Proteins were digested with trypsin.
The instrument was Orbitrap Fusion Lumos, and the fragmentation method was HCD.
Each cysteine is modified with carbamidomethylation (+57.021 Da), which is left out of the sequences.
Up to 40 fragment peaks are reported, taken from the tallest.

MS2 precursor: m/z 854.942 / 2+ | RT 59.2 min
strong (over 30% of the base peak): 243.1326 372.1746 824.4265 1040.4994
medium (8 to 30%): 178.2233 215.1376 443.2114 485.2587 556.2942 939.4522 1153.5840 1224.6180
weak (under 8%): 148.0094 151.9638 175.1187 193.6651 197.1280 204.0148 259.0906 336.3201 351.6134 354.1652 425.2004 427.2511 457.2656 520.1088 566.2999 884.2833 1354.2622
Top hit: LEEIALTDPYFIER, 99%
Modified residues: none
Formula: C79H121N17O25
Calculated monoisotopic mass: 1707.8720 Da
Stretches of unproven order: L1-E2, P9-E13
Peaks accounted for:
y1: 175.1187
a2: 215.1376
b2: 243.1326
int EE: 259.0906
b3-H2O: 354.1652
b3: 372.1746
int EIAL: 427.2511
int EEIA: 443.2114
a4: 457.2656
b4: 485.2587
b5: 556.2942
y6: 824.4265
y7: 939.4522
y8: 1040.4994
y9: 1153.5840
y10: 1224.6180